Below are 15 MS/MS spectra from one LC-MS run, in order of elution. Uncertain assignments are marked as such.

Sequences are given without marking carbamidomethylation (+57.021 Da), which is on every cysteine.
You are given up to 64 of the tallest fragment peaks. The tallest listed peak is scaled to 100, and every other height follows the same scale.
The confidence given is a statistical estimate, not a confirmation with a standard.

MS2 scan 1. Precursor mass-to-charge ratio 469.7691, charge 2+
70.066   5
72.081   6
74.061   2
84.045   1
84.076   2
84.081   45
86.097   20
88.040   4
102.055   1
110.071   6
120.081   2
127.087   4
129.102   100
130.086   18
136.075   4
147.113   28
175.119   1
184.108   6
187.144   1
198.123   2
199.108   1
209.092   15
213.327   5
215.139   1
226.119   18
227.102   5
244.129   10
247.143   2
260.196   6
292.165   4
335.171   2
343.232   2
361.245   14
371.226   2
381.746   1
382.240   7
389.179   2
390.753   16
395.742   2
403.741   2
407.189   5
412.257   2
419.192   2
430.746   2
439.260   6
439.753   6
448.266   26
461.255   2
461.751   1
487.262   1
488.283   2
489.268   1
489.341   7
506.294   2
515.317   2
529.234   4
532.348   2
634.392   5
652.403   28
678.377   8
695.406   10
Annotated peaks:
74.06 → imm. T
84.08 → imm. K-NH3
86.10 → imm. L/I
88.04 → a1
129.10 → y1-H2O
130.09 → y1-NH3
136.08 → imm. Y
147.11 → y1
226.12 → b2-H2O
227.10 → b2-NH3
244.13 → b2
260.20 → y2
343.23 → y3-H2O
361.25 → y3
389.18 → b3-H2O
403.74 → y6-NH3²⁺
407.19 → b3
412.26 → y6²⁺
461.26 → p-NH3²⁺
515.32 → y4-NH3
532.35 → y4
678.38 → y5-NH3
695.41 → y5
Leading candidate: DKYK[Carbamyl]TLK
Assignment confidence: highly likely, 90%

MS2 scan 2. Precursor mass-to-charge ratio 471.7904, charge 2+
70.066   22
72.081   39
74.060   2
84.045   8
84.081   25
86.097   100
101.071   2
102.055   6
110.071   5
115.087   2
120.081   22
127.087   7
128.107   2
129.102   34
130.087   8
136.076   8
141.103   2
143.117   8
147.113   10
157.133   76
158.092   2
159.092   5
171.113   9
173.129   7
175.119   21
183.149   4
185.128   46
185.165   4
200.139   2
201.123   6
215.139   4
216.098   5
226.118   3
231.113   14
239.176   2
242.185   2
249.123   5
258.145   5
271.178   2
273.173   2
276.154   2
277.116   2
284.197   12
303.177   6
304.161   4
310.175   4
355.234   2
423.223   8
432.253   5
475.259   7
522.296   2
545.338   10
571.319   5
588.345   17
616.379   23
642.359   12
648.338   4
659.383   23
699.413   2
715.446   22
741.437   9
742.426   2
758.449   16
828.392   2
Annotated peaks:
72.08 → imm. V
84.05 → imm. E-H2O
86.10 → imm. L/I
102.06 → imm. E
143.12 → internal VA-CO
157.13 → a2
158.09 → y1-NH3
171.11 → internal VA
175.12 → y1
185.13 → b2
284.20 → b3
304.16 → y2
355.23 → b4
475.26 → y3
571.32 → y4-NH3
588.35 → y4
642.36 → y5-NH3
659.38 → y5
758.45 → y6
Leading candidate: AIVALK[Carbamyl]ER
Assignment confidence: highly likely, 90%

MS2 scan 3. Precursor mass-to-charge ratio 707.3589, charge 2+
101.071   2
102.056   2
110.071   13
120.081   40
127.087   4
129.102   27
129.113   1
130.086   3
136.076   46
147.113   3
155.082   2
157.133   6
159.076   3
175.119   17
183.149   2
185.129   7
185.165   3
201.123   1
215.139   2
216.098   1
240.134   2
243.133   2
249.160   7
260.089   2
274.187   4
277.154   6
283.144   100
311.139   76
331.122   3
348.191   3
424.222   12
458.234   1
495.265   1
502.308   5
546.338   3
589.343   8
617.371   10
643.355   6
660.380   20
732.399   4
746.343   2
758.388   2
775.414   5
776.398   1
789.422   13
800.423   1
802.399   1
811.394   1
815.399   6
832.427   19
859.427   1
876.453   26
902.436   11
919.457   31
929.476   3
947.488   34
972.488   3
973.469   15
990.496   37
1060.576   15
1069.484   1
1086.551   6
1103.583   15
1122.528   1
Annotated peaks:
120.08 → imm. F
129.11 → imm. R
136.08 → imm. Y
157.13 → internal IA-CO
159.08 → internal AS
175.12 → y1
185.13 → internal IA
216.10 → internal ASG
249.16 → internal YI-CO
260.09 → internal SGD
274.19 → y2
277.15 → internal YI
283.14 → a2
311.14 → b2
331.12 → internal ASGD
348.19 → internal YIA
424.22 → b3
495.27 → b4
502.31 → y4
589.34 → y5
643.36 → y6-NH3
660.38 → y6
758.39 → y7-NH3
775.41 → y7
815.40 → y8-NH3
832.43 → y8
902.44 → y9-NH3
919.46 → y9
972.49 → y10-H2O
973.47 → y10-NH3
990.50 → y10
1086.55 → y11-NH3
1103.58 → y11
1122.53 → b11-H2O
Leading candidate: FYIASGDASGK[Carbamyl]VR
Assignment confidence: highly likely, 90%

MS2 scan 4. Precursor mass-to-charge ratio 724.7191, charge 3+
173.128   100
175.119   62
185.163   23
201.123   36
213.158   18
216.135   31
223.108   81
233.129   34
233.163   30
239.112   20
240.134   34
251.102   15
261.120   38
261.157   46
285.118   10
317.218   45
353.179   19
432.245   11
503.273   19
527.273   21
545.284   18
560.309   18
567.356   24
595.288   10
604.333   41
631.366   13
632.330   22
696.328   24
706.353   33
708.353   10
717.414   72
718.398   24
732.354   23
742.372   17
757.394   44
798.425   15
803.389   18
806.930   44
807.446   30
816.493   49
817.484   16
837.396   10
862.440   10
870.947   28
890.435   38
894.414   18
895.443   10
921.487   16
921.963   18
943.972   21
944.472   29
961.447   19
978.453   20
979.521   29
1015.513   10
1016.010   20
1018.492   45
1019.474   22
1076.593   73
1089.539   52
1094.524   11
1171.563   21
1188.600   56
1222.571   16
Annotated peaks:
173.13 → a2
201.12 → b2
317.22 → y3
432.25 → y4
503.27 → y5
527.27 → b5-H2O
545.28 → b5
604.33 → y6
708.35 → b6
717.41 → y7
816.49 → y8
837.40 → b7
1076.59 → y10
1094.52 → b9
1188.60 → y11-NH3
Leading candidate: SLSKEYEKEPYVLTADGIK selected as M+2
Assignment confidence: almost certain, 99%

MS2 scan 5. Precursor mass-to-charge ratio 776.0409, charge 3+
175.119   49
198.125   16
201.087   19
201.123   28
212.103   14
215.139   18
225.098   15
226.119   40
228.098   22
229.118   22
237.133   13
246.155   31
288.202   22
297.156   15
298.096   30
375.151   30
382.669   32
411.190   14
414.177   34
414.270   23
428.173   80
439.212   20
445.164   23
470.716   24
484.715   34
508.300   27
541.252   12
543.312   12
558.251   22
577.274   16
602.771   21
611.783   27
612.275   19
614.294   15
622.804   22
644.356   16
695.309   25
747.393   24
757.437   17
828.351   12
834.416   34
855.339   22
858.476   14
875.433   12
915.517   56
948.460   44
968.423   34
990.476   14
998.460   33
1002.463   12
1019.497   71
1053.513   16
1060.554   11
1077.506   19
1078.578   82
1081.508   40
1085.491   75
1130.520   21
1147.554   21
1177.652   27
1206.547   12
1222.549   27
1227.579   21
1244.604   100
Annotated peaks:
175.12 → y1
198.13 → internal PQ-CO
226.12 → internal PQ
288.20 → y2
297.16 → internal PQA
298.10 → b2
428.17 → b6²⁺
445.16 → b3
484.72 → b7²⁺
541.25 → b8²⁺
558.25 → b4
577.27 → y4
614.29 → y11-NH3²⁺
622.80 → y11²⁺
695.31 → b5
747.39 → y6
834.42 → y7
855.34 → b6
875.43 → y15-H2O²⁺
948.46 → y8
968.42 → b7
1002.46 → y9-NH3
1019.50 → y9
1053.51 → a8
1081.51 → b8
1130.52 → y10-NH3
1147.55 → y10
1227.58 → y11-NH3
1244.60 → y11
Leading candidate: CHFIHCLLPQANSGLCELR selected as M+1
Assignment confidence: almost certain, 99%

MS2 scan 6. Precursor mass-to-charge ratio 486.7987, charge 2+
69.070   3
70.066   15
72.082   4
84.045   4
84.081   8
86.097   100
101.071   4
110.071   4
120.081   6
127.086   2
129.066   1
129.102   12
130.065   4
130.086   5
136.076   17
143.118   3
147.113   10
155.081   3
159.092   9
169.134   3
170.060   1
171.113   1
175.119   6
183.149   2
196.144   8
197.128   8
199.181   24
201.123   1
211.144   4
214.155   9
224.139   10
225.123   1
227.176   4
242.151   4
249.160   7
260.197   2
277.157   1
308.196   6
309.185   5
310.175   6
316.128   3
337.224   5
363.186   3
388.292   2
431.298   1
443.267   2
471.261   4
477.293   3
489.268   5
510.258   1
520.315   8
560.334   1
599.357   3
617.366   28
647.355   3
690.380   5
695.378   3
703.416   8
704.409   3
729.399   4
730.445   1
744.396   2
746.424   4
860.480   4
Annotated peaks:
70.07 → imm. P
84.05 → imm. Q-NH3
84.08 → imm. K-NH3
86.10 → imm. L/I
101.07 → a1
129.10 → y1-H2O
130.09 → y1-NH3
136.08 → imm. Y
147.11 → y1
183.15 → internal IP-CO
199.18 → internal LI-CO
211.14 → internal IP
214.16 → a2
224.14 → b2-H2O
225.12 → b2-NH3
227.18 → internal LI
242.15 → b2
249.16 → internal LY-CO
277.16 → internal LY
308.20 → internal IPP
309.19 → y5²⁺
310.18 → y2
337.22 → b3-H2O
471.26 → internal PPLY
477.29 → p-H2O²⁺
520.32 → y4
617.37 → y5
730.45 → y6
Leading candidate: QLIPPLYK selected as M+1
Assignment confidence: more likely than not, 75%

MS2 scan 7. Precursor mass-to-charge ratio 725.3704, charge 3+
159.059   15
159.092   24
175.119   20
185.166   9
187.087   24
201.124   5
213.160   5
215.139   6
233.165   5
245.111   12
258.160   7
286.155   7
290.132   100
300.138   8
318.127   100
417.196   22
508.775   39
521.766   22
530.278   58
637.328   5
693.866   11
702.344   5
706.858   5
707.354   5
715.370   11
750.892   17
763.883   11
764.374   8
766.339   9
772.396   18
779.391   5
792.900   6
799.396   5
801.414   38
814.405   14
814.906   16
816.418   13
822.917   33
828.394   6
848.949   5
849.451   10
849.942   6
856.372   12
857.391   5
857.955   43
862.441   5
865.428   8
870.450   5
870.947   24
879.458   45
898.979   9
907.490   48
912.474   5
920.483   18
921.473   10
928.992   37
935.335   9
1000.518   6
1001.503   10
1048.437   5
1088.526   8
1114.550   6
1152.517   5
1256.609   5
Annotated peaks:
159.09 → imm. W
175.12 → y1
185.17 → internal VL-CO
213.16 → internal VL
215.14 → internal LT
258.16 → internal WV-CO
286.16 → internal WV
290.13 → a2
318.13 → b2
417.20 → b3
521.77 → y8-NH3²⁺
530.28 → b4
637.33 → y10²⁺
706.86 → y12-NH3²⁺
707.35 → y12-NH3²⁺ iso1
715.37 → y12²⁺
763.88 → y13-NH3²⁺
772.40 → y13²⁺
799.40 → y6-NH3
814.41 → y14-NH3²⁺
814.91 → y14-NH3²⁺ iso1
816.42 → y6
822.92 → y14²⁺
870.45 → y15-H2O²⁺
870.95 → y15-NH3²⁺
879.46 → y15²⁺
920.48 → y16-NH3²⁺
928.99 → y16²⁺
1256.61 → y10-NH3
Leading candidate: MWVLTNGVVDSRPCVK[Carbamyl]NR
Assignment confidence: more likely than not, 80%

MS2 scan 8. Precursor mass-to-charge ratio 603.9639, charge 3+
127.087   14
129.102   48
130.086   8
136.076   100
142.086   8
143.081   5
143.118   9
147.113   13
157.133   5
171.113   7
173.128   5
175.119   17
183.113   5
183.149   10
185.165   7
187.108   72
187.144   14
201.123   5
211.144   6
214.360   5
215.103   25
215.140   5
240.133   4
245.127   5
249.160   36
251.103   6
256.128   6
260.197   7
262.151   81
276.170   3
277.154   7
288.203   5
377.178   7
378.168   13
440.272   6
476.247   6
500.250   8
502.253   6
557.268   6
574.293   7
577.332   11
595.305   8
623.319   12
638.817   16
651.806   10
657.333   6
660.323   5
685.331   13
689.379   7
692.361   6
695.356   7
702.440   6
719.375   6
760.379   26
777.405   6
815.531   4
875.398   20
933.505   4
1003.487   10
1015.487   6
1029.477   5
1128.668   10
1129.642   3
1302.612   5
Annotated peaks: no assignments
Leading candidate: no peptide assigned

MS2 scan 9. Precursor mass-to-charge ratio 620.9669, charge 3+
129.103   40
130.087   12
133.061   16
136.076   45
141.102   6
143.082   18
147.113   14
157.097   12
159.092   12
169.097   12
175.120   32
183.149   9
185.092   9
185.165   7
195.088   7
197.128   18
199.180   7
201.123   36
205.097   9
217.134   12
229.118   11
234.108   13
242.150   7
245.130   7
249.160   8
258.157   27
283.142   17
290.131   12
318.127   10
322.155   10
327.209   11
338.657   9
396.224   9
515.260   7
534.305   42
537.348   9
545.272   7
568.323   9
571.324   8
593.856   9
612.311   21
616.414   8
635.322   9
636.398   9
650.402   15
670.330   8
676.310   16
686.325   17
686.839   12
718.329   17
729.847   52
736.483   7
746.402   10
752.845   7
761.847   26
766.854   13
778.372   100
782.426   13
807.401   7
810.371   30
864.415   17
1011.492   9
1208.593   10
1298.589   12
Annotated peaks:
136.08 → imm. Y
175.12 → y1
183.15 → a2
616.41 → y5
670.33 → y11²⁺
1208.59 → y10
Leading candidate: IPFYMSTDCESLLKR selected as M+1
Assignment confidence: less likely, 35%

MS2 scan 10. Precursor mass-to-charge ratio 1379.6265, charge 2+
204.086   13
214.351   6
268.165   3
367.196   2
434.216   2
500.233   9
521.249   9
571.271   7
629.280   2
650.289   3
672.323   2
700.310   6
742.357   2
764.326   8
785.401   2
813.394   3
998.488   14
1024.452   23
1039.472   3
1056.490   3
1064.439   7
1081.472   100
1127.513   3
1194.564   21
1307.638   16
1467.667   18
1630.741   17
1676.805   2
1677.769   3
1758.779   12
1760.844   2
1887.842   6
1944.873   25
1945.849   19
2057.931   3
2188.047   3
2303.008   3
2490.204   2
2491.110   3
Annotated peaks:
268.17 → b3
434.22 → y3
500.23 → internal PVSTD
521.25 → y4
571.27 → b6
629.28 → internal PVSTDE
650.29 → y5
672.32 → a7
700.31 → b7
764.33 → y6
785.40 → a8
813.39 → b8
1024.45 → y8
1064.44 → y9-NH3
1081.47 → y9
1127.51 → b11
1194.56 → y10
1307.64 → y11
1467.67 → y12
1630.74 → y13
1676.81 → b15
1758.78 → y14
1887.84 → y15
1944.87 → y16
2057.93 → y17
Leading candidate: APVSTDELGEQYCLIGPYNESCVR selected as M+1
Assignment confidence: almost certain, 99%

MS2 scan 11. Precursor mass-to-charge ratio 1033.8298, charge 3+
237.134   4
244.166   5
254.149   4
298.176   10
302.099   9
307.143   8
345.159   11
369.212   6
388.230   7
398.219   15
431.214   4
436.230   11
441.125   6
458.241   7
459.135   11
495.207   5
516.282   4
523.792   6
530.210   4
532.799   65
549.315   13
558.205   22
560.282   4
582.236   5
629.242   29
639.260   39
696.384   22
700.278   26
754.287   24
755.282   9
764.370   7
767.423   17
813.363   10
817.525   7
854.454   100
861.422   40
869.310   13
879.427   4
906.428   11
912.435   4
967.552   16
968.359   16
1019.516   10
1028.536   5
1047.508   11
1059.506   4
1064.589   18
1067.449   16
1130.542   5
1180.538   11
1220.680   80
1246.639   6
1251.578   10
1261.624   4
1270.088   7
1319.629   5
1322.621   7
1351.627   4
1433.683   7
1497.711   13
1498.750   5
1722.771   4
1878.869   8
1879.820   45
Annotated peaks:
388.23 → y3
398.22 → b3
431.21 → y8²⁺
560.28 → y5
764.37 → y7
861.42 → y8
879.43 → b14²⁺
1047.51 → y9
1130.54 → y10-CH4SO
1270.09 → b20²⁺
Leading candidate: IFHVNWFRVDEEGQFM[Oxidation]WPGFGDNVR selected as M+1
Assignment confidence: highly likely, 90%

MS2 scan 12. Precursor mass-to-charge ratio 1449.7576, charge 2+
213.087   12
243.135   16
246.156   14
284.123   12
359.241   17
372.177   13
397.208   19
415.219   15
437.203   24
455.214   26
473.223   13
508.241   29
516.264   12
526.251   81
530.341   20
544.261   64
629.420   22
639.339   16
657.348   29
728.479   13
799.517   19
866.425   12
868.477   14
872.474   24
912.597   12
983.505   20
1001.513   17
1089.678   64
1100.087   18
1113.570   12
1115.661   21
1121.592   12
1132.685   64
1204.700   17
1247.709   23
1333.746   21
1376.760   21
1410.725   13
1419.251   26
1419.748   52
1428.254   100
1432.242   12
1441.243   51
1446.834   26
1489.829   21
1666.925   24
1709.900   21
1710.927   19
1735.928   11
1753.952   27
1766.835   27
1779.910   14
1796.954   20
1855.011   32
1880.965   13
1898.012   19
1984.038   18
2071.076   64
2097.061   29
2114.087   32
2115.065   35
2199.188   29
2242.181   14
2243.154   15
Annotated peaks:
243.14 → b2
246.16 → y2
359.24 → y3
372.18 → b3
415.22 → internal IETA
455.21 → b4-H2O
473.22 → b4
516.26 → a5
526.25 → b5-H2O
530.34 → y4
544.26 → b5
629.42 → y5
639.34 → b6-H2O
657.35 → b6
728.48 → y6
799.52 → y7
872.47 → b8
912.60 → y8
983.51 → b9-H2O
1001.51 → b9
1115.66 → y10-NH3
1121.59 → y20²⁺
1132.69 → y10
1247.71 → y11
1376.76 → y12
1441.24 → p-NH3²⁺
1489.83 → y13
1709.90 → y15
1766.84 → b16
1779.91 → y16-NH3
1796.95 → y16
1880.97 → y17-NH3
1898.01 → y17
2097.06 → y19-NH3
2114.09 → y19
2242.18 → y20
Leading candidate: EIETAIKSETSGYLEDGYLAVVK[Carbamyl]LAR
Assignment confidence: highly likely, 90%

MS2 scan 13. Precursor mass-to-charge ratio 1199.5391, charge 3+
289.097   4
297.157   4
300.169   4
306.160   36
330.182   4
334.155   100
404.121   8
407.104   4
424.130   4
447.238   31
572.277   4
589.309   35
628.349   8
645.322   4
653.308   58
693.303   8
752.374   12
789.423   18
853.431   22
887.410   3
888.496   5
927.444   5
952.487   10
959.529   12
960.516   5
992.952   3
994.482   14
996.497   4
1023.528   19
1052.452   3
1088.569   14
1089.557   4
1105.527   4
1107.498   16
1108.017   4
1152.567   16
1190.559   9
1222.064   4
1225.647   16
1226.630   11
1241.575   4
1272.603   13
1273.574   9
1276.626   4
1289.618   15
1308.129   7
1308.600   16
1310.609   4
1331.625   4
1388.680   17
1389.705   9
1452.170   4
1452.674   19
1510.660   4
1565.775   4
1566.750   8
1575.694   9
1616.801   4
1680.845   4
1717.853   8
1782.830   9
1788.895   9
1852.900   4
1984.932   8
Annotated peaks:
289.10 → internal CQ
300.17 → internal WL
306.16 → a2
334.16 → b2
404.12 → internal DCQ
407.10 → internal MDC
447.24 → b3
589.31 → y5-CH4SO
645.32 → y11²⁺
653.31 → y5
693.30 → b5
752.37 → y6
789.42 → y7-CH4SO
853.43 → y7
888.50 → y8-CH4SO
952.49 → y8
959.53 → y9-CH4SO
1023.53 → y9
1052.45 → b8
1088.57 → y10-CH4SO
1152.57 → y10
1222.06 → y22²⁺
1272.60 → y23²⁺
1289.62 → y11
1308.13 → y24²⁺
1452.17 → y26²⁺
1452.67 → y12
1565.78 → y13
1616.80 → y14-CH4SO
1717.85 → y15-CH4SO
1788.90 → y16-CH4SO
1852.90 → y16
Leading candidate: FWLMDCQATTESAAMATDIYHEAVTVPYM[Oxidation]AR selected as M+1
Assignment confidence: highly likely, 95%

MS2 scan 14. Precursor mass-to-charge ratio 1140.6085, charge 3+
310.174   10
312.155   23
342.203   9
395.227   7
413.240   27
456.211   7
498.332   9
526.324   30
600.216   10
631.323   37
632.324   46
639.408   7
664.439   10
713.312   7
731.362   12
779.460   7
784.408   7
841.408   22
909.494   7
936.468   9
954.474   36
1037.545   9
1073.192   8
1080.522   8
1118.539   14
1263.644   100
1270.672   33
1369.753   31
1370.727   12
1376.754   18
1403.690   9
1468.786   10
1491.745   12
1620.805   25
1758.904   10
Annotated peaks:
310.17 → y2
342.20 → internal LLD
395.23 → b4-H2O
413.24 → b4
526.32 → b5
600.22 → internal PEEED
632.32 → y10²⁺
639.41 → b6
664.44 → y5
779.46 → y6
1037.55 → y8
1263.64 → y10
1270.67 → b12
1369.75 → b13
1376.75 → y11
1491.75 → y12
1620.81 → y13
Leading candidate: ALLDLISESKAEVVETVEDLPEEEDLKIYK selected as M+2
Assignment confidence: highly likely, 90%

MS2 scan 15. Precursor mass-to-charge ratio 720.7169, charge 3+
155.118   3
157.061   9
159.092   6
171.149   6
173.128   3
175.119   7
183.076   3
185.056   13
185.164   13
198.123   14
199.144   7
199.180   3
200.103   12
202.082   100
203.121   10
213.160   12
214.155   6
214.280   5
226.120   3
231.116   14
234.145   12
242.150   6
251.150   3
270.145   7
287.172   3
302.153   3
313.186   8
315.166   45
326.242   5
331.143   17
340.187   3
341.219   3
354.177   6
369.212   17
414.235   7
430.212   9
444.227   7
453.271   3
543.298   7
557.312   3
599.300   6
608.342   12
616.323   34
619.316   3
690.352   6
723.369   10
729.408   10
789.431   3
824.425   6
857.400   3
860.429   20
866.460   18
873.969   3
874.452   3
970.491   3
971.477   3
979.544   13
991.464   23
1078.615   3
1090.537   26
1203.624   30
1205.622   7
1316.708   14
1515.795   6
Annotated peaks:
171.15 → internal VV-CO
185.06 → b2-NH3
185.16 → internal LV-CO
199.14 → internal VV
200.10 → internal AQ
202.08 → b2
203.12 → internal VM-CO
213.16 → internal LV
214.16 → internal QI-CO
231.12 → internal VM
234.15 → y2
242.15 → internal QI
287.17 → a3
302.15 → internal VMA
313.19 → internal AQI
315.17 → b3
326.24 → internal IIV
331.14 → internal MAQ
414.24 → b4
430.21 → internal VMAQ
444.23 → internal MAQI
608.34 → y6
723.37 → y7
860.43 → y8
979.54 → y18²⁺
991.46 → y9
1090.54 → y10
1203.62 → y11
1316.71 → y12
1515.80 → y14
Leading candidate: SNLVVMAQIIVMHDFGGISK selected as M+1
Assignment confidence: almost certain, 99%

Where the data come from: Taxon: Dreissena polymorpha. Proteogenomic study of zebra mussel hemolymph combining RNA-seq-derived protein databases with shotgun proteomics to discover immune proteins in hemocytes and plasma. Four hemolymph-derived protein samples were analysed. Enzyme used for proteolysis: trypsin. The spectra were recorded on Q Exactive.